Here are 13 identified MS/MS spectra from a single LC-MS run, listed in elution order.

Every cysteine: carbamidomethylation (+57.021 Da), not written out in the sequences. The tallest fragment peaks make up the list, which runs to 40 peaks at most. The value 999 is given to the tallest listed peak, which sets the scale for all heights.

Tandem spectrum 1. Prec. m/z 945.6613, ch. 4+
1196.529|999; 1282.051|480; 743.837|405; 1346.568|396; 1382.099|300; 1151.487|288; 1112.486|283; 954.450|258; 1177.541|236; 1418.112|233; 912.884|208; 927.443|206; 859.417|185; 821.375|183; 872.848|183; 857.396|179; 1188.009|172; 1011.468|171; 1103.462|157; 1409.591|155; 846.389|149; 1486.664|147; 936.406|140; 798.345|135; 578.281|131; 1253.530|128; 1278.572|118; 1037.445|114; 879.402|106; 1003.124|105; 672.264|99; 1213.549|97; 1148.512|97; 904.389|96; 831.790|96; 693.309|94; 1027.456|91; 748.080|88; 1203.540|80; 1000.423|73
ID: EVMSNEAANAAEGNPAGEEKKENEENSEQDTSGGEK, probability 90%
Fragment assignments:
y6	578.281
y7	693.309
y8	821.375
y10	1037.445
y11	1151.487
y13	1409.591
y20(2+)	1112.486
y22(2+)	1196.529
y24(2+)	1282.051
y25(2+)	1346.568
y26(2+)	1382.099
y22-NH3(2+)	1188.009
b6-H2O	672.264

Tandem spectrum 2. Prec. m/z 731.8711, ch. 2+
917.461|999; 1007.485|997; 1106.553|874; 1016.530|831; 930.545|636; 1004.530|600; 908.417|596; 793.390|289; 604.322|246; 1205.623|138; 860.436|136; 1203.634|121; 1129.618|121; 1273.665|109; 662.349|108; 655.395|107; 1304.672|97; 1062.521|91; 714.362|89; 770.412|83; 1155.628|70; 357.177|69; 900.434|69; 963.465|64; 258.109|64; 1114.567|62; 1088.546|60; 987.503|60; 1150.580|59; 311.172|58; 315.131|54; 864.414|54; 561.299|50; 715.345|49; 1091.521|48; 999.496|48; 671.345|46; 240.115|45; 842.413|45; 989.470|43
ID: EGAVVVDMTTSTPR, probability 90%
Fragment assignments:
y5	561.299
y6	662.349
y7	793.390
y8	908.417
y9	1007.485
y10	1106.553
y11	1205.623
b3	258.109
b4	357.177
y9-H2O	989.470
y10-H2O	1088.546

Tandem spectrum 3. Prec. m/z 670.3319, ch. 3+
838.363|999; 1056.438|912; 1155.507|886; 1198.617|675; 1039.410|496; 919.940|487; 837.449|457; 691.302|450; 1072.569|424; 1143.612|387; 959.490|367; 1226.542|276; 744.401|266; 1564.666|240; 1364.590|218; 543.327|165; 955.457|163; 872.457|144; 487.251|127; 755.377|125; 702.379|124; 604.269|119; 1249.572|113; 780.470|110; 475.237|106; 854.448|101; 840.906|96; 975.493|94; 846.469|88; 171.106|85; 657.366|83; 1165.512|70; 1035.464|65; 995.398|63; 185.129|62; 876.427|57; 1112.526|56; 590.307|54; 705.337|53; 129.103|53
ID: VASATEIFRDDVDDAEKK, probability 90%
Fragment assignments:
y5	590.307
y6	705.337
y14(2+)	840.906
y15(2+)	876.427
y16(2+)	919.940
y17(2+)	955.457
y1-H2O	129.103

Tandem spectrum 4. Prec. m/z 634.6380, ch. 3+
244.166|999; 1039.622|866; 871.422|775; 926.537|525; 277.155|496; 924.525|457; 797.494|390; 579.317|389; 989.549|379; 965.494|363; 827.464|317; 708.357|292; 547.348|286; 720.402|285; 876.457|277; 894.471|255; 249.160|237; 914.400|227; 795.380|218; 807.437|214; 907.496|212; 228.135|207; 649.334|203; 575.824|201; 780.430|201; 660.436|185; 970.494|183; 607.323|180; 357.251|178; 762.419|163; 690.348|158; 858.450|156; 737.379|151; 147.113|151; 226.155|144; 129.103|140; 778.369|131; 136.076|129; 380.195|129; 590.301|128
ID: GKETWGDGTVYEGEFVK, probability 90%
Fragment assignments:
y1	147.113
y5	579.317
y6	708.357
y7	871.422
y8	970.494
y1-H2O	129.103
y6-H2O	690.348
b9-H2O	914.400
imm(Y)	136.076
Probably mixed in: VQIEHISSLIK (2+, m/z 633.88): b2 228.135, y5 547.348, b5 607.323, b6 720.402, y7 797.494, b7 807.437, b8 894.471, y8 926.537, y9 1039.622

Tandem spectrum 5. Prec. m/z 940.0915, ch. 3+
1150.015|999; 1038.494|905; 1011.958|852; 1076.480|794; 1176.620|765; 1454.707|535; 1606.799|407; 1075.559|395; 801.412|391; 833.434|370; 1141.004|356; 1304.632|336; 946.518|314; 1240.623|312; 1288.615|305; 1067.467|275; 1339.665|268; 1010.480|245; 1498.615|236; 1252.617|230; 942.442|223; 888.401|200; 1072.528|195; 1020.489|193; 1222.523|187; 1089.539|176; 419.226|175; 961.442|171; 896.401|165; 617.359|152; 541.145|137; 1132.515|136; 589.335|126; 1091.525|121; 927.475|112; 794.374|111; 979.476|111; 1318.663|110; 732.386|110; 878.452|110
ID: GLDSFFETEQNFDTDRDPDAVSNAK, probability 90%
Fragment assignments:
y4	419.226
y6	589.335
y8	801.412
y12	1288.615
y17(2+)	961.442
y18(2+)	1011.958
y19(2+)	1076.480
y20(2+)	1150.015
y16-NH3(2+)	888.401
y19-H2O(2+)	1067.467
y20-H2O(2+)	1141.004

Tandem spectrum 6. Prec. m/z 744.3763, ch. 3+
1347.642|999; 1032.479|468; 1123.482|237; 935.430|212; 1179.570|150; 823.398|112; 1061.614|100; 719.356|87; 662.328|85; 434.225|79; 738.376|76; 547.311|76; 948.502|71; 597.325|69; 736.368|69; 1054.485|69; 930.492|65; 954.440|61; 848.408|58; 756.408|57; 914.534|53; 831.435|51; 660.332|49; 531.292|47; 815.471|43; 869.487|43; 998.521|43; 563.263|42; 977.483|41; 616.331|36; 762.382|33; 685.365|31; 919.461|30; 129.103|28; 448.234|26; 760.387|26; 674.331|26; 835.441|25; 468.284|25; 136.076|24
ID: GGDTGAAILKPAFPSEYAFYR, probability 90%
Fragment assignments:
y5	719.356
y6	848.408
y7	935.430
y8	1032.479
y9	1179.570
y11	1347.642
y11(2+)	674.331
y12(2+)	738.376
b9	756.408
b10-NH3(2+)	434.225
imm(Y)	136.076

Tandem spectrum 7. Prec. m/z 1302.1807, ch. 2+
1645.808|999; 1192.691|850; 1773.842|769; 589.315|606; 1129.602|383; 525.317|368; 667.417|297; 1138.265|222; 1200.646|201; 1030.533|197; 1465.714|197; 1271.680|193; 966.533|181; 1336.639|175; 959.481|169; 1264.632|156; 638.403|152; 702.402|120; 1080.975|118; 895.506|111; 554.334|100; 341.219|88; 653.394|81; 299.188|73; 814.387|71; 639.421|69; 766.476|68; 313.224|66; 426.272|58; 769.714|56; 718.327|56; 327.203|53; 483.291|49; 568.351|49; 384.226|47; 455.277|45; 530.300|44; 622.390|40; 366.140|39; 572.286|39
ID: AIGVVGGLVQGTSEAAYAQELPGLM(ox)R, probability 90%
Fragment assignments:
y5	589.315
y6	702.402
y8	959.481
y9	1030.533
y11	1264.632
b4	341.219
b7	554.334
b8	667.417
b9	766.476
y5-CH4SO	525.317
y5-NH3	572.286
y6-CH4SO	638.403
y8-CH4SO	895.506
y9-CH4SO	966.533
y10-CH4SO	1129.602
y11-CH4SO	1200.646
y12-CH4SO	1271.680
a4	313.224
a8	639.421
int(VGGL)	327.203

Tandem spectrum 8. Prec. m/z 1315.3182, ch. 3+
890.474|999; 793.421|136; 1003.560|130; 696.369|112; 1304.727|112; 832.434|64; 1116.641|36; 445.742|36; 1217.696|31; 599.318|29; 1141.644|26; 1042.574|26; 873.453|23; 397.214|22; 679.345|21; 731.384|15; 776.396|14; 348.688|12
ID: GFLYIHTPIVTASDCEGAGEM(ox)FQVSTLLPPPPPETR, probability 90%
Fragment assignments:
y5	599.318
y6	696.369
y6(2+)	348.688
y7	793.421
y7(2+)	397.214
y8	890.474
y8(2+)	445.742
y9	1003.560
y10	1116.641
y11	1217.696
y12	1304.727
b6	731.384
b7	832.434
b9	1042.574
b10	1141.644
y6-NH3	679.345
y7-NH3	776.396
y8-NH3	873.453

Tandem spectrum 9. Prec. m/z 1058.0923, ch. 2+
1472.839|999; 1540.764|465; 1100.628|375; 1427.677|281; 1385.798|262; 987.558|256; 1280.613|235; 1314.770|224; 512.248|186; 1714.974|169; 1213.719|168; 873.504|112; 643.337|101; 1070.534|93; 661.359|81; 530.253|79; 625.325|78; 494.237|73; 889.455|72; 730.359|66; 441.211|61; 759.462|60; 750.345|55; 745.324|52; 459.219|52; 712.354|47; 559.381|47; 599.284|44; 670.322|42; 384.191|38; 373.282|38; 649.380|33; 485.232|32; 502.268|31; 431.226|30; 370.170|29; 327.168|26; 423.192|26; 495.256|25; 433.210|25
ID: AATTGGAISATILNNAESVILK, probability 99%
Fragment assignments:
y3	373.282
y5	559.381
y7	759.462
y8	873.504
y9	987.558
y10	1100.628
y11	1213.719
y12	1314.770
y13	1385.798
y14	1472.839
b6	459.219
b7	530.253
b8	643.337
b9	730.359
y12-NH3(2+)	649.380
b4-H2O	327.168
b5-H2O	384.191
b6-H2O	441.211
b7-H2O	512.248
b8-H2O	625.325
b9-H2O	712.354
a6	431.226

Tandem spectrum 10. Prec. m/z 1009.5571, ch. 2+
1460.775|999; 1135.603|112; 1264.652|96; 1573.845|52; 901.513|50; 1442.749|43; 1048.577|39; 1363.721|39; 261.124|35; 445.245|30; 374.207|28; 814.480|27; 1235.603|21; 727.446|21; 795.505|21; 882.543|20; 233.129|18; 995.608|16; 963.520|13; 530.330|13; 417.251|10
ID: ALPYLPVESFSSPLSAALR, probability 99%
Fragment assignments:
y7	727.446
y8	814.480
y9	901.513
y10	1048.577
y11	1135.603
y12	1264.652
y13	1363.721
y14	1460.775
y15	1573.845
b4	445.245
a4	417.251
int(PY-CO)	233.129
int(PY)	261.124
int(LPY)	374.207

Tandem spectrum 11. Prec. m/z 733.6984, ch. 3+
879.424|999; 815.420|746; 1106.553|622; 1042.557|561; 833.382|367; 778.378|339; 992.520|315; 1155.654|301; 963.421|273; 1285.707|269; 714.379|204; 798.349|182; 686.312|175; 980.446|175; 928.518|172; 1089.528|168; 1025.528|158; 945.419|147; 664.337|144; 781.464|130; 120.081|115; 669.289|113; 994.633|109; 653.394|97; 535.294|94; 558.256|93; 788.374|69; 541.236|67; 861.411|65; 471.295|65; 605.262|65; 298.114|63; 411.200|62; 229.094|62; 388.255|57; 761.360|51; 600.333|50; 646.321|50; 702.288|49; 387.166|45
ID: NNSLEQFFINITNEM(ox)LQK, probability 99%
Fragment assignments:
y3	388.255
y4	535.294
y5	664.337
y6	778.378
y7	879.424
y8	992.520
y9	1106.553
b2	229.094
b5	558.256
b6	686.312
b7	833.382
b8	980.446
y4-CH4SO	471.295
y5-CH4SO	600.333
y5-H2O	646.321
y6-CH4SO	714.379
y6-NH3	761.360
y7-H2O	861.411
y8-CH4SO	928.518
y9-CH4SO	1042.557
y9-NH3	1089.528
b3-H2O	298.114
b4-H2O	411.200
b5-NH3	541.236
b6-NH3	669.289
b8-NH3	963.421
imm(F)	120.081

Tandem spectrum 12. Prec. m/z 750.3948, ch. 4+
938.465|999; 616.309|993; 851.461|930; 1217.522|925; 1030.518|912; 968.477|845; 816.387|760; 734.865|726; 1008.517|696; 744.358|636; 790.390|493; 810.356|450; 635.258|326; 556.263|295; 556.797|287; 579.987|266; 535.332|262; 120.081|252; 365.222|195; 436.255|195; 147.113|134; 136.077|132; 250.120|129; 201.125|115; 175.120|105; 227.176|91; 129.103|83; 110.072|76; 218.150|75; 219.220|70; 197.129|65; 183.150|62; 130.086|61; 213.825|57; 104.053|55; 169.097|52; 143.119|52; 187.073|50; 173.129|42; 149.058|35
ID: MPVNHFEIYLSPHLQDLINTTVAFAK, probability 90%
Fragment assignments:
y1	147.113
y2	218.150
y3	365.222
y4	436.255
y5	535.332
y8	851.461
b8	968.477
y1-H2O	129.103
y1-NH3	130.086
y2-NH3	201.125
imm(M)	104.053
imm(H)	110.072
imm(F)	120.081
imm(Y)	136.077

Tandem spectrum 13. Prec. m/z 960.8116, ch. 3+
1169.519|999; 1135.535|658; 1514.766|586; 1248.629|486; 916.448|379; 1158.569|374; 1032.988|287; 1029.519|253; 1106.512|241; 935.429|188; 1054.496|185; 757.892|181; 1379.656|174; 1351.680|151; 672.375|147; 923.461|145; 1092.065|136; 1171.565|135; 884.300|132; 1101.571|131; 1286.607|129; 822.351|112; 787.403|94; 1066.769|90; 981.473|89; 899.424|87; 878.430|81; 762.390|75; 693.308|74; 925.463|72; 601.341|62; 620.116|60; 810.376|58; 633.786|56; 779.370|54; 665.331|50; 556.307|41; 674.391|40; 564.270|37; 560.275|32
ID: ALIEELFSQGYDPMKEIEDAANAGIR, probability 90%
Fragment assignments:
y6	601.341
y7	672.375
y8	787.403
y9	916.448
y10	1029.519
y11	1158.569
y14	1514.766
y14(2+)	757.892
y19(2+)	1032.988
y20(2+)	1106.512
b5	556.307
y9-NH3	899.424

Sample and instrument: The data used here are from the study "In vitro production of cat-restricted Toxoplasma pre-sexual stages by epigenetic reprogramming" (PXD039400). The study's record names Homo sapiens and Toxoplasma gondii RH. The sample: strain: RH AP2XII-1 mAID / AP2XI-2 mAID; material: infected human foreskin fibroblast cells; genotype: AP2XII-1 and AP2XI-2 conditional double knockdown (auxin-inducible degron); treatment: indole-3-acetic acid (AP2 depletion); time: 48 h; medium: DMEM with 10% fetal bovine serum. enzyme=trypsin. Measured on Q Exactive HF.